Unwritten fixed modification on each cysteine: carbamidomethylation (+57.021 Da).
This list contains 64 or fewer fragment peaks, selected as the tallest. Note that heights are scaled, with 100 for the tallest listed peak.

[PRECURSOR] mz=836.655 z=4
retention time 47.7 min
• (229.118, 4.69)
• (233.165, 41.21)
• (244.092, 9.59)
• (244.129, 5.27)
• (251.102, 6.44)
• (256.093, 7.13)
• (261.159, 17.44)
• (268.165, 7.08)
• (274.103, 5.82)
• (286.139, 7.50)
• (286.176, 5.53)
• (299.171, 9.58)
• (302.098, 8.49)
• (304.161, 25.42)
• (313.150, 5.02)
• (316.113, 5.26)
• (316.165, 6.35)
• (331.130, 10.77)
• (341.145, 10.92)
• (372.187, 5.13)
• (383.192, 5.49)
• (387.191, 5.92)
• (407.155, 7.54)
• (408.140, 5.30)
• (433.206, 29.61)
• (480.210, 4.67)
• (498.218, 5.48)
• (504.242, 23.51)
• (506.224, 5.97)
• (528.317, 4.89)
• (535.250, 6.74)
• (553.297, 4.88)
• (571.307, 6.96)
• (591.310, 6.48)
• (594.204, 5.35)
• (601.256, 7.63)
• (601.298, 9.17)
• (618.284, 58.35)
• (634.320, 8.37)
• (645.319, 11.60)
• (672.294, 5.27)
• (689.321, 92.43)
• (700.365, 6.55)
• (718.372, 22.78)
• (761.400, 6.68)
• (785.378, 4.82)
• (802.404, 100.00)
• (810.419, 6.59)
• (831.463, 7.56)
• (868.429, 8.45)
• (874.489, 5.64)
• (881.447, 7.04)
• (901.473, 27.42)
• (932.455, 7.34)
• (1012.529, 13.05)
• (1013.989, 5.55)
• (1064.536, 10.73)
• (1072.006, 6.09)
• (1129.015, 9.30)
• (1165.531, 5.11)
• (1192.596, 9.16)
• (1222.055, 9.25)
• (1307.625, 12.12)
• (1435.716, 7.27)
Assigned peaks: 233.165 -> a2+, 244.092 -> DQ internal, 244.129 -> KD internal, 261.159 -> b2+, 268.165 -> SVV-H2O internal, 286.139 -> LGD internal, 286.176 -> SVV internal, 299.171 -> LAN internal, 302.098 -> ADD internal, 304.161 -> y2+, 316.113 -> EDA internal, 372.187 -> KDQ internal, 407.155 -> DQY internal, 408.140 -> DYE internal, 433.206 -> b4+, 504.242 -> y4+, 506.224 -> DQYV internal, 535.250 -> KDQY internal, 601.256 -> y5-NH3+, 601.298 -> b6-H2O+, 618.284 -> y5+, 672.294 -> y6-NH3+, 689.321 -> y6+, 700.365 -> b7-H2O+, 718.372 -> b7+, 785.378 -> y7-NH3+, 802.404 -> y7+, 810.419 -> y14++, 831.463 -> b8+, 901.473 -> y8+, 932.455 -> y16++, 1013.989 -> y17++, 1064.536 -> y9+, 1129.015 -> y19++, 1192.596 -> y10+, 1222.055 -> b22++, 1307.625 -> y11+, 1435.716 -> y12+
Possible sequences:
1. FLGDSVVLANADDYEDALKDQYVIANAEER | near certain, 99%
Monoisotopic mass: 3342.5892 Da
Explained intensity: 78%
Bonds covered: 18 of 29
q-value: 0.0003
Residues whose order the peaks leave open: F1-L2, G3-D4, S5-V7, A9-A11, E15-D16, A17-L18, A27-E28, E29-R30

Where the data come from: The proteins underwent trypsin digestion. Fragmentation: HCD; instrument: Q Exactive.